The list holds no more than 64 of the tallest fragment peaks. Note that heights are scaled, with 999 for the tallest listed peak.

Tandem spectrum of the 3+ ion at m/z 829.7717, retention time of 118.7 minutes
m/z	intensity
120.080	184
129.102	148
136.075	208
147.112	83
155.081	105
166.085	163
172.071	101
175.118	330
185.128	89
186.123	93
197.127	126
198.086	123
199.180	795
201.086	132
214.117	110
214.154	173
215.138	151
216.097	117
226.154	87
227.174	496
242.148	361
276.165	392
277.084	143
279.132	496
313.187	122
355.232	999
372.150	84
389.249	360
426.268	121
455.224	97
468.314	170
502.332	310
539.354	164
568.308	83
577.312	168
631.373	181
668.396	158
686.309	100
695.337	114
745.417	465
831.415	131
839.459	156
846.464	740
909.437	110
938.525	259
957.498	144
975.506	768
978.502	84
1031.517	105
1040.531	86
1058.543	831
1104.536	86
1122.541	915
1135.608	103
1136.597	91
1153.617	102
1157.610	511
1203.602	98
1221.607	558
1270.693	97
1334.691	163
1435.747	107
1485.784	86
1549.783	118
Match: LIQLAEGNVNTLVM[+15.9949]ETNELLTR
Conf.: 99%
Chemical formula: C106H183N29O37S; Precursor mass error: -4.7 ppm; Bond coverage: 19 of 21; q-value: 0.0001; From protein: Laminin subunit alpha-2 (Lama2, Q60675); Protein positions: 1628-1649; Neutral mass: 2486.293 Da
Assignments:
| m/z | ion |
|---|---|
| 172.071 | int. GN |
| 175.118 | y(1) |
| 185.128 | int. LA |
| 186.123 | y(3)-18^2 |
| 197.127 | int. TL-18 |
| 198.086 | int. NT-18 |
| 199.180 | a(2) |
| 201.086 | int. AE |
| 214.117 | int. NV |
| 214.154 | int. IQ-28 |
| 215.138 | int. TL |
| 216.097 | int. NT |
| 227.174 | b(2) |
| 242.148 | int. IQ |
| 276.165 | y(2) |
| 277.084 | int. M[+15.9949]E |
| 313.187 | int. QLA |
| 355.232 | b(3) |
| 372.150 | int. AEGN |
| 389.249 | y(3) |
| 426.268 | int. IQLA |
| 468.314 | b(4) |
| 502.332 | y(4) |
| 539.354 | b(5) |
| 631.373 | y(5) |
| 668.396 | b(6) |
| 745.417 | y(6) |
| 839.459 | b(8) |
| 846.464 | y(7) |
| 938.525 | b(9) |
| 957.498 | y(8)-18 |
| 975.506 | y(8) |
| 1058.543 | y(9)-64 |
| 1104.536 | y(9)-18 |
| 1122.541 | y(9) |
| 1135.608 | b(11)-18 |
| 1136.597 | b(11)-17 |
| 1153.617 | b(11) |
| 1157.610 | y(10)-64 |
| 1203.602 | y(10)-18 |
| 1221.607 | y(10) |
| 1270.693 | y(11)-64 |
| 1334.691 | y(11) |
| 1435.747 | y(12) |
| 1485.784 | y(13)-64 |
| 1549.783 | y(13) |

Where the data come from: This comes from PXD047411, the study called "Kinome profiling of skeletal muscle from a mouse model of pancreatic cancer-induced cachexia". The origin of the sample is Mus musculus. Conditions of this sample: strain: C57BL/6J; material: quadriceps muscle; extract: multiplexed kinase inhibitor bead enrichment. Protein digestion was performed with trypsin. The measurements used Q Exactive HF as the mass spectrometer and HCD for fragmentation.